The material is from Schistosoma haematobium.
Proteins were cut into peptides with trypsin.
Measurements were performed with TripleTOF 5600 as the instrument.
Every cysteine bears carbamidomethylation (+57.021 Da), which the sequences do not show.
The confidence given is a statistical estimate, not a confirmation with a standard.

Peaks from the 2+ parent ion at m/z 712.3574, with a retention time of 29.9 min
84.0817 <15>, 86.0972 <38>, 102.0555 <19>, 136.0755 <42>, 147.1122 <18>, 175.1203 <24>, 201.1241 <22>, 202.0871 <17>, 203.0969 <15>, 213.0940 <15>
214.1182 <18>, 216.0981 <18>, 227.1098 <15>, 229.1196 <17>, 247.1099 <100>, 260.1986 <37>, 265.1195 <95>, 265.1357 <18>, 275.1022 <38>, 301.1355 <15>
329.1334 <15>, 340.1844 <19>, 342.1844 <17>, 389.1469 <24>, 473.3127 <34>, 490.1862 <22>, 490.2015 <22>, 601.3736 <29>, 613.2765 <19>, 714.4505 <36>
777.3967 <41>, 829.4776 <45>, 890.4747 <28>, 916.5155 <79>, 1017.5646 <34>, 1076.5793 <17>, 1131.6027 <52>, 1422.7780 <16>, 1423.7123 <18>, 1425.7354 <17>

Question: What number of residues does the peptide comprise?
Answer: Its length is 12 residues.

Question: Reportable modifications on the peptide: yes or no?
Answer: No.

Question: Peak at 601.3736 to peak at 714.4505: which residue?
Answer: Gap: 113.0769 | Match: leucine or isoleucine (L/I) | Residue mass: 113.0841

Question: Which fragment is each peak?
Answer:
* 147.1122 = y1
* 260.1986 = y2
* 473.3127 = y4
* 601.3736 = y5
* 714.4505 = y6
* 829.4776 = y7
* 916.5155 = y8
* 1017.5646 = y9
* 1131.6027 = y10
* 275.1022 = b2-H2O
* 389.1469 = b3-H2O
* 490.1862 = b4-H2O
* 102.0555 = a1
* 265.1195 = a2
* 1423.7123 = parent
* 201.1241 = int DL-CO
* 214.1182 = int NV
* 216.0981 = int NT
* 229.1196 = int DL
* 342.1844 = int QNV
* 84.0817 = imm. K-NH3
* 86.0972 = imm. L/I
* 136.0755 = imm. Y

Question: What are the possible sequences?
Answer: {"EYNTSDLQNVLK": "firm"}

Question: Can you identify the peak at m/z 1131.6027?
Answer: m/z 1131.6027 = y10; the last 10 residues (NTSDLQNVLK), charge 1+.